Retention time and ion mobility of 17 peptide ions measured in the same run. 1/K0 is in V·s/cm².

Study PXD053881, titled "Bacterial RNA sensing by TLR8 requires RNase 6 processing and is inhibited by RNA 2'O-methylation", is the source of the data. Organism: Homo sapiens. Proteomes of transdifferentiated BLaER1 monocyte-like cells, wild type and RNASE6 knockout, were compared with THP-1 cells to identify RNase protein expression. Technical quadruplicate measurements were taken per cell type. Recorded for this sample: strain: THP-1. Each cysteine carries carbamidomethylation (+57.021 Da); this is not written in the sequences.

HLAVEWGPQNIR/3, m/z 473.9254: 47.9 min, 1/K0 0.803
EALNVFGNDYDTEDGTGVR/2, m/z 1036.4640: 65.1 min, 1/K0 1.116
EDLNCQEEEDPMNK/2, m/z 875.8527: 26.5 min, 1/K0 1.051
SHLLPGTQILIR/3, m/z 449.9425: 39.3 min, 1/K0 0.782
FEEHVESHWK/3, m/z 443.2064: 16.3 min, 1/K0 0.734
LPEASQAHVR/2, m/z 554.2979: 9.9 min, 1/K0 0.883
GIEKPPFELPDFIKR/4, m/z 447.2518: 72.2 min, 1/K0 0.803
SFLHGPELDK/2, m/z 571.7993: 33.6 min, 1/K0 0.884
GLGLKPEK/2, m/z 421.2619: 9.5 min, 1/K0 0.790
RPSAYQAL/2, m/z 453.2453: 18.3 min, 1/K0 0.790
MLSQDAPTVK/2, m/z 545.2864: 20.7 min, 1/K0 0.885
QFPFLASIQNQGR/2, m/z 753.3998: 75.2 min, 1/K0 1.006
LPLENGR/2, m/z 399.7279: 14.3 min, 1/K0 0.772
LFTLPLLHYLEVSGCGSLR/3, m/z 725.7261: 90.4 min, 1/K0 0.915
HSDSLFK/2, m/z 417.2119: 9.5 min, 1/K0 0.821
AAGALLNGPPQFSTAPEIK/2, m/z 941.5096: 69.6 min, 1/K0 1.133
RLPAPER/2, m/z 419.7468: 6.9 min, 1/K0 0.757